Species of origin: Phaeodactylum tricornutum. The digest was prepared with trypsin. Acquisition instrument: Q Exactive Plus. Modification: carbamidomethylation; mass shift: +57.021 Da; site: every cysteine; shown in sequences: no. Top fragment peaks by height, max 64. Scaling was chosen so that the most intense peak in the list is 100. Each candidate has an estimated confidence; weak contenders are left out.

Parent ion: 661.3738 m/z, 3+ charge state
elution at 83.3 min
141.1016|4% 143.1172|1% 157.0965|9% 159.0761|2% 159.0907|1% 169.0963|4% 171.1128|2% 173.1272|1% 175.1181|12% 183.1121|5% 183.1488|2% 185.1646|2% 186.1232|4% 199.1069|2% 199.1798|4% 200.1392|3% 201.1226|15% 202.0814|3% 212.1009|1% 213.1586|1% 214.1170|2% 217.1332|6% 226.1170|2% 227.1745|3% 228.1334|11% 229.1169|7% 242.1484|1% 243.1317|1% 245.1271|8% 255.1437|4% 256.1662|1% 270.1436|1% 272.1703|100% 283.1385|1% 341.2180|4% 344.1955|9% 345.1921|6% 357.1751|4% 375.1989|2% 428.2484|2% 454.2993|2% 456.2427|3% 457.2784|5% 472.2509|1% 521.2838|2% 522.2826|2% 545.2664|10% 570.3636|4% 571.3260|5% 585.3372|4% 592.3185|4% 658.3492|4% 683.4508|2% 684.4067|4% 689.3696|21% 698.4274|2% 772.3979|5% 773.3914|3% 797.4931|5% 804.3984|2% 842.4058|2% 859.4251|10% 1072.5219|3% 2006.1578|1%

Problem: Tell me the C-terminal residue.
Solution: Residue: arginine (R).

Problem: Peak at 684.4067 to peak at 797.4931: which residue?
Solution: The two peaks differ by 113.0864; this matches leucine or isoleucine (L/I), residue mass 113.0841.

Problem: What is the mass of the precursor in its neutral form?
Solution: It comes to 1981.100 Da, via (m/z − 1.00728) × 3.

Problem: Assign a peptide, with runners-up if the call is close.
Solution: VGAPFVLLLNVSNLSADPR (confidence 99%)

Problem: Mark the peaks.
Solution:
y1: 175.1181
y2: 272.1703
y5: 545.2664
y6: 658.3492
y7: 772.3979
y8: 859.4251
y10: 1072.5219
b2: 157.0965
b3: 228.1334
b5: 472.2509
b6: 571.3260
b7: 684.4067
b8: 797.4931
y2-NH3: 255.1437
y8-NH3: 842.4058
a3: 200.1392
internal AP-CO: 141.1016
internal SA: 159.0761
internal AP: 169.0963
internal LS-CO: 173.1272
internal LS-H2O: 183.1121
internal VL-CO: 185.1646
internal NV-CO: 186.1232
internal LL-CO: 199.1798
internal LS: 201.1226
internal SN: 202.0814
internal VL: 213.1586
internal NV: 214.1170
internal PF-CO: 217.1332
internal GAP: 226.1170
internal LL: 227.1745
internal PF: 245.1271
internal LLN: 341.2180
internal PFV: 344.1955
internal LLLN: 454.2993
internal PFVL: 457.2784
internal PFVLL: 570.3636
internal PFVLLL: 683.4508

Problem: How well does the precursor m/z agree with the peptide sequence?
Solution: Error 0.0 ppm vs. calculated m/z 661.3738.

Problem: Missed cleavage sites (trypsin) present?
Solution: Missed cleavages: none.

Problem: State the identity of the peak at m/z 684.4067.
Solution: Ion b7 is the peak at m/z 684.4067: the first 7 residues (VGAPFVL), charge 1+.

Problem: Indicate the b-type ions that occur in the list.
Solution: b2, b3, b5, b6, b7 and b8.